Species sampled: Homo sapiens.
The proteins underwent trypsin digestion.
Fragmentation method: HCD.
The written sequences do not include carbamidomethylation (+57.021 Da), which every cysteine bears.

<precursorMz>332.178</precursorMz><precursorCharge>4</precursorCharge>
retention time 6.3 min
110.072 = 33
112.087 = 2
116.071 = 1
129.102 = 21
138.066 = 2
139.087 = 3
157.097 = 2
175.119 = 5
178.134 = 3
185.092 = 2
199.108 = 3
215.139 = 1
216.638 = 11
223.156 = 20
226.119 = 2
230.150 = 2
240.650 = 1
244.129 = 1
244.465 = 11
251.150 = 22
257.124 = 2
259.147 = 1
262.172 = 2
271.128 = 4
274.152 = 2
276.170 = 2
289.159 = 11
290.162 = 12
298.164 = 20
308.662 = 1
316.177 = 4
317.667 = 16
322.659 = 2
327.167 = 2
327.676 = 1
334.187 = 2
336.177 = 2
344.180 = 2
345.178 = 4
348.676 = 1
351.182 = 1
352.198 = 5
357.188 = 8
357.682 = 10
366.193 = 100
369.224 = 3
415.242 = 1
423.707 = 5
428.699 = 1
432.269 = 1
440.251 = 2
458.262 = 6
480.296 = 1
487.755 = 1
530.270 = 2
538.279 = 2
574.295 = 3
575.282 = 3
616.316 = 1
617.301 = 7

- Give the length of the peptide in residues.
  11 amino acid residues.

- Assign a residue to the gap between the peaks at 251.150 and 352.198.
  The residue matching the gap of 101.048 is threonine (T), residue mass 101.048.

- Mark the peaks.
  * 175.12 = y(1)
* 276.17 = y(2)
* 432.27 = y(3)
* 216.64 = y(3)²⁺
* 274.15 = y(4)²⁺
* 317.67 = y(5)²⁺
* 366.19 = y(6)²⁺
* 244.47 = y(6)³⁺
* 423.71 = y(7)²⁺
* 487.76 = y(8)²⁺
* 538.28 = y(9)²⁺
* 251.15 = b(2)
* 352.20 = b(3)
* 480.30 = b(4)
* 240.65 = b(4)²⁺
* 298.16 = b(5)²⁺
* 415.24 = y(3)-NH3
* 530.27 = y(4)-NH3
* 616.32 = y(5)-H2O
* 617.30 = y(5)-NH3
* 308.66 = y(5)-H2O²⁺
* 357.19 = y(6)-H2O²⁺
* 357.68 = y(6)-NH3²⁺
* 334.19 = b(3)-H2O
* 289.16 = b(5)-H2O²⁺
* 223.16 = a(2)
* 327.68 = p-H2O⁴⁺
* 157.10 = internal PS-CO
* 185.09 = internal PS
* 215.14 = internal IT
* 230.15 = internal TK
* 244.13 = internal KD
* 327.17 = internal TKD-H2O
* 345.18 = internal TKD
* 458.26 = internal ITKD
* 110.07 = imm(H)
* 112.09 = imm(R-NH3)

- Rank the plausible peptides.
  {"HITKDPSDRTR": "99%"}

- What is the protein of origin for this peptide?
  NADH-cytochrome b5 reductase 2 (CYB5R2, Q6BCY4), residues 168 to 178.

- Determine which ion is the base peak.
  The peak at m/z 366.193 is the ion y(6)²⁺, which here means the last 6 residues (PSDRTR), charge 2+.